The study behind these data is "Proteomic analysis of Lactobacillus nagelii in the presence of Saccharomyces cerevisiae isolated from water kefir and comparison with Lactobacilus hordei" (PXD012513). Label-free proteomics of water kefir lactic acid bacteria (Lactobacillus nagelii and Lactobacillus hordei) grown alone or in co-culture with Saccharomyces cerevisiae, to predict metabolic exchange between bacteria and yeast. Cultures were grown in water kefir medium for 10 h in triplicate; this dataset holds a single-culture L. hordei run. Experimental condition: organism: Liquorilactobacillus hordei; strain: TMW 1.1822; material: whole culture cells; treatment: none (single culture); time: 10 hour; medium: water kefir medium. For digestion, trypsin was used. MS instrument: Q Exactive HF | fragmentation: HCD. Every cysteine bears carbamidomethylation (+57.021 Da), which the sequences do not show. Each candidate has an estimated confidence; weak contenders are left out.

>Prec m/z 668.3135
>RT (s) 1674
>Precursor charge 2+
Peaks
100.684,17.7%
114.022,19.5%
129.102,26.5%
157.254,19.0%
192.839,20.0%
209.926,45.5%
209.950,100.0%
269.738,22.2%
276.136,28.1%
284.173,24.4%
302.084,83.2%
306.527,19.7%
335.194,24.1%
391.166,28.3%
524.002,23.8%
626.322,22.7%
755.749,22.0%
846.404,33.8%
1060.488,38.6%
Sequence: M[+15.9949]KDVGYYQSTK
Match confidence: 99%
Elemental formula: C58H90N14O20S | Theoretical neutral mass: 1334.6177 Da | Matched intensity: 33% | Source protein: DNA-directed RNA polymerase subunit beta' (rpoC, A0A3Q8CS41) | Location: 645-655 | Measured neutral mass: 1334.612 Da
Ions assigned: y_1-H2O 129.102; b_2 276.136; y_3 335.194; b_3 391.166; y_5 626.322; y_7 846.404; y_9 1060.488